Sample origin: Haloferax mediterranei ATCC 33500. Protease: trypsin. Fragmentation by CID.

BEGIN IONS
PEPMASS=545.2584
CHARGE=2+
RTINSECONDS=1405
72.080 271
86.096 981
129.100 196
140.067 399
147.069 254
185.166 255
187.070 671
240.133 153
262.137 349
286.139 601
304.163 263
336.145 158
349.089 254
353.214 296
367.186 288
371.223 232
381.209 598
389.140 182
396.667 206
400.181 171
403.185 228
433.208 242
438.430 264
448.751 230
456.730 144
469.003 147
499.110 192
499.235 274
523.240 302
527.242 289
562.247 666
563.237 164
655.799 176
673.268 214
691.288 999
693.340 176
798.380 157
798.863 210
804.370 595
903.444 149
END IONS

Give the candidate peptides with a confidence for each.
{"EGVIEEEER": "confident"}

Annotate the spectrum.
304.16 = y2; 433.21 = y3; 562.25 = y4; 691.29 = y5; 804.37 = y6; 903.44 = y7; 187.07 = b2; 286.14 = b3; 673.27 = y5-H2O; 381.21 = b4-H2O; 72.08 = imm V; 86.10 = imm L/I

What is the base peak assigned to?
m/z 691.288 is due to y5, that is, the last 5 residues (EEEER), charge 1+.

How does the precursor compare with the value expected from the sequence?
Calculation gives m/z 545.2566, hence an error of +3.4 ppm.

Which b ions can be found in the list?
b2 and b3.